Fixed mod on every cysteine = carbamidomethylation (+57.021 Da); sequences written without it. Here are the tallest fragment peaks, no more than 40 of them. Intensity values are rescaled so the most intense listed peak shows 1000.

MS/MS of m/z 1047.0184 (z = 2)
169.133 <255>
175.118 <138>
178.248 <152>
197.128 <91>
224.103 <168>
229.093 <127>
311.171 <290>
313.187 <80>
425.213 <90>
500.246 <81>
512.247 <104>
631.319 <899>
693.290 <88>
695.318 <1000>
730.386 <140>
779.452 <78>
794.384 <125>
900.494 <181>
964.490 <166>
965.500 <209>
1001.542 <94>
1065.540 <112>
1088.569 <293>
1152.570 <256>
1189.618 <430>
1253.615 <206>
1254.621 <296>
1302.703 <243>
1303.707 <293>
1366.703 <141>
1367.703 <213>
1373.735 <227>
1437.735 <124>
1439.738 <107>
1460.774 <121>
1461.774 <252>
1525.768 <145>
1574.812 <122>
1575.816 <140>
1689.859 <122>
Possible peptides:
* GSPVNNSALTSTGLVPFM[+15.9949]ER | 90%
Theoretical neutral mass: 2092.0259 Da
Error: -1.7 ppm
Share of listed intensity explained: 79%
Bonds covered: 9 of 19
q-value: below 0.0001
Precursor neutral mass: 2092.022 Da
Fragment matches: y1 175.12; b3-H2O 224.10; int PVN 311.17; int PVNN 425.21; int PVNNS 512.25; y5-CH4SO 631.32; y5 695.32; y6-CH4SO 730.39; y6 794.38; y8-CH4SO 900.49; y8 964.49; y9-CH4SO 1001.54; y9 1065.54; y10-CH4SO 1088.57; y10 1152.57; y11-CH4SO 1189.62; y11 1253.62; y11 iso1 1254.62; y12-CH4SO 1302.70; y12-CH4SO iso1 1303.71; y12 1366.70; y12 iso1 1367.70; y13-CH4SO 1373.74; y13 1437.74; y14-CH4SO 1460.77; y15-CH4SO 1574.81; y15-CH4SO iso1 1575.82

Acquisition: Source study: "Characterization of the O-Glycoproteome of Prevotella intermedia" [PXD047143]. Material from Prevotella intermedia ATCC 25611 = DSM 20706 was analysed. The proteins were cleaved with trypsin. Data were collected on Orbitrap Fusion Lumos.